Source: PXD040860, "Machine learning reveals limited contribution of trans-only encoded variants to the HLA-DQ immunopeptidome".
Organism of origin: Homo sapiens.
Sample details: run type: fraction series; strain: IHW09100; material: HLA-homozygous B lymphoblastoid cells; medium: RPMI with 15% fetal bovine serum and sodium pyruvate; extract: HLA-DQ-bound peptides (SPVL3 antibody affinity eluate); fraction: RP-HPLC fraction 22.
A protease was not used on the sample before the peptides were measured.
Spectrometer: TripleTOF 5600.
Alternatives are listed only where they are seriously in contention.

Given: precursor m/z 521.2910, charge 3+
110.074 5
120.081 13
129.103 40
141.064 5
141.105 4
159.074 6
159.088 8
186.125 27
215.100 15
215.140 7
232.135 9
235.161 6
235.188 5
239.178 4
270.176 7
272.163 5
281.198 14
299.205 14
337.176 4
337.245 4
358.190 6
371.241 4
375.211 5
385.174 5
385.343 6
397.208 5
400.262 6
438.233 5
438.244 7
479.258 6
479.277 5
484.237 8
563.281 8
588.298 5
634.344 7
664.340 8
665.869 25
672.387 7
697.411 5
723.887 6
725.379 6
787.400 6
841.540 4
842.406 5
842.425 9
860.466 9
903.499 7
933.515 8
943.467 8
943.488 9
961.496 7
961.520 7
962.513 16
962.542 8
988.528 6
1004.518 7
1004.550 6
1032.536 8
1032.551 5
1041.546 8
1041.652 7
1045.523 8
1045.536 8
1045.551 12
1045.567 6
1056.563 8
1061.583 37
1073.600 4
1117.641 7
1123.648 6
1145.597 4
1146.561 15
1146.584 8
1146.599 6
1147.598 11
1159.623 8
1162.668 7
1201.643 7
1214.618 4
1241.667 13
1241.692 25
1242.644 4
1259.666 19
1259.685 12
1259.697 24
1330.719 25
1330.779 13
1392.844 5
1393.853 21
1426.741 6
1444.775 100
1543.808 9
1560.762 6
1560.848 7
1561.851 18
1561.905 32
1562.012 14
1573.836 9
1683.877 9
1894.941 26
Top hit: GKLTGMAFRVPTANV
Chance of being right: 0.99
Alternatives: n/a
Molecular formula: C69H116N20O19S
Backbone bonds with an ion: 10 of 14
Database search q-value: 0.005
Residues the ladder does not order: G1-K2, G5-M6, F8-R9, P11-T12
Peak assignments: 120.081 -> Imm-F, 141.105 -> b3-H2O^2, 186.125 -> b2, 215.100 -> y2-NH3, 232.135 -> y2, 272.163 -> internal-LTG, 281.198 -> b3-H2O, 299.205 -> b3, 375.211 -> internal-AFR, 400.262 -> b4, 479.258 -> y9-NH3^2, 484.237 -> y5-NH3, 588.298 -> b6, 665.869 -> b13^2, 903.499 -> y8, 962.513 -> b9, 1061.583 -> b10, 1145.597 -> y11-NH3, 1146.599 -> y11-NH3 13C, 1241.692 -> b12-H2O, 1242.644 -> b12-NH3, 1259.697 -> b12, 1330.719 -> b13, 1426.741 -> b14-H2O, 1444.775 -> b14, 1561.851 -> precursor